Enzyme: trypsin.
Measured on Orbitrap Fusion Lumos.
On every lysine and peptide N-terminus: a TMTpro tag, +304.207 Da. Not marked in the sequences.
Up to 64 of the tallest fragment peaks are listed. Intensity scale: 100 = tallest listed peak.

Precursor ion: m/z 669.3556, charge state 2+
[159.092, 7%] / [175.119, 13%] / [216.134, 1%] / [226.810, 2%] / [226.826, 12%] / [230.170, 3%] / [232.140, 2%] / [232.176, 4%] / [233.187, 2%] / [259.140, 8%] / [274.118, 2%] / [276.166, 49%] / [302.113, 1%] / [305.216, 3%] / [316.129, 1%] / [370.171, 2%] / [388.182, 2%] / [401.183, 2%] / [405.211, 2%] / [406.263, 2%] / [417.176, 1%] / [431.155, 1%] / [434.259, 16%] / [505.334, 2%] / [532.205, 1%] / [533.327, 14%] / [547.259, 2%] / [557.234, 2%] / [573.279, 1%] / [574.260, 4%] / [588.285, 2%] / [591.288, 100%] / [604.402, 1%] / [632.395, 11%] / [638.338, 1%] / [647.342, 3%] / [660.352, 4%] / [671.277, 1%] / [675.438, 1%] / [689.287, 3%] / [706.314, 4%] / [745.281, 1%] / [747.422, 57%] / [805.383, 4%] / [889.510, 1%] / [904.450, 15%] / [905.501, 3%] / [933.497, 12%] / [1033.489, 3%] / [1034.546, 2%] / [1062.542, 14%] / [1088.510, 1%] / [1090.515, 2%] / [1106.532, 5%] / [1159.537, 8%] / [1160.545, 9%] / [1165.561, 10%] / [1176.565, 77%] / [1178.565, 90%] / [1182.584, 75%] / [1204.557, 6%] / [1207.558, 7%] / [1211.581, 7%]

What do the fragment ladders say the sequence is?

The precursor m/z of 669.3556 at charge 2+ translates to a neutral mass of 1336.697 Da.

Series: y; read from: C-terminus; start: water plus a proton (19.018):
y1 175.119: +156.101 = R
y2 276.166: +101.047 = T
y3 405.211: +129.045 = E
y4 591.288: +186.077 = W
y5 706.314: +115.026 = D
y6 805.383: +99.069 = V
y7 904.450: +99.067 = V
Spacing between the final y ion and MH+: 433.25 = E with the terminal +304.21

The b-ion series, read from the N-terminus, with a start of 1.007 (one proton):
b1 434.259: +433.252 = E with the terminal +304.21
b2 533.327: +99.068 = V
b3 632.395: +99.068 = V
b4 747.422: +115.027 = D
b5 933.497: +186.075 = W
b6 1062.542: +129.045 = E
From the last b ion to the whole peptide (MH+ - H2O): 257.15 = perhaps R + T (order unknown)

The sequence assigned to this spectrum is EVVDWETR, and its computed mass is 1336.695 Da.

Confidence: 99%
Fragment matches: 175.119 -> y1+ +R, 276.166 -> y2+ +T, 405.211 -> y3+ +E, 591.288 -> y4+ +W, 706.314 -> y5+ +D, 805.383 -> y6+ +V, 904.450 -> y7+ +V, 434.259 -> b1+ +E, 533.327 -> b2+ +V, 632.395 -> b3+ +V, 747.422 -> b4+ +D, 933.497 -> b5+ +W, 1062.542 -> b6+ +E, 259.140 -> y2-NH3+, 388.182 -> y3-NH3+, 573.279 -> y4-H2O+, 574.260 -> y4-NH3+, 689.287 -> y5-NH3+, 406.263 -> a1+, 505.334 -> a2+, 604.402 -> a3+, 905.501 -> a5+, 1034.546 -> a6+, 660.352 -> prec-H2O++, 274.118 -> int DW-CO, 302.113 -> int DW, 316.129 -> int WE, 401.183 -> int VDW, 417.176 -> int WET, 431.155 -> int DWE, 532.205 -> int DWET, 159.092 -> imm W, 305.216 -> cleaved tag